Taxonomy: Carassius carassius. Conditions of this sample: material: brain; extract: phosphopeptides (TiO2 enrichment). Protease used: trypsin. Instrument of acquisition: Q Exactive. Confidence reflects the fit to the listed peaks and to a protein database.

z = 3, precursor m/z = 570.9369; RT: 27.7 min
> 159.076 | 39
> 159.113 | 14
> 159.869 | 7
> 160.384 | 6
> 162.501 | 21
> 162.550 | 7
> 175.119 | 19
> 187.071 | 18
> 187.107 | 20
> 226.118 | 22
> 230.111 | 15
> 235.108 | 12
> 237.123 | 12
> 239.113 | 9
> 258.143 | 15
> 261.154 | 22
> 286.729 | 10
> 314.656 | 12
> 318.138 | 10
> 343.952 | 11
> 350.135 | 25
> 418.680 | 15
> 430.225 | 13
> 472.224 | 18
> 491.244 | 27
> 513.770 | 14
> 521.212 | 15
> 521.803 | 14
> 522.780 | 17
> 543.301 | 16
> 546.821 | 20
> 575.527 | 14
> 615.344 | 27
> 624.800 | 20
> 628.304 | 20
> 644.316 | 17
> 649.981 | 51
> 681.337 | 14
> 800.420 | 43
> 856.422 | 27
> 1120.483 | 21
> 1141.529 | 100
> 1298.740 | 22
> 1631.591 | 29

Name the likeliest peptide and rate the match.
DAYLKEAEYHTENK
Match confidence: very strong

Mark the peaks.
[(159.076, "a(2)"), (491.244, "y(4)"), (350.135, "b(3)"), (261.154, "y(2)"), (1120.483, "y(9)"), (628.304, "y(5)"), (624.800, "y(10)^2"), (187.071, "b(2)"), (681.337, "y(11)^2"), (237.123, "y(4)-18^2"), (314.656, "y(5)^2")]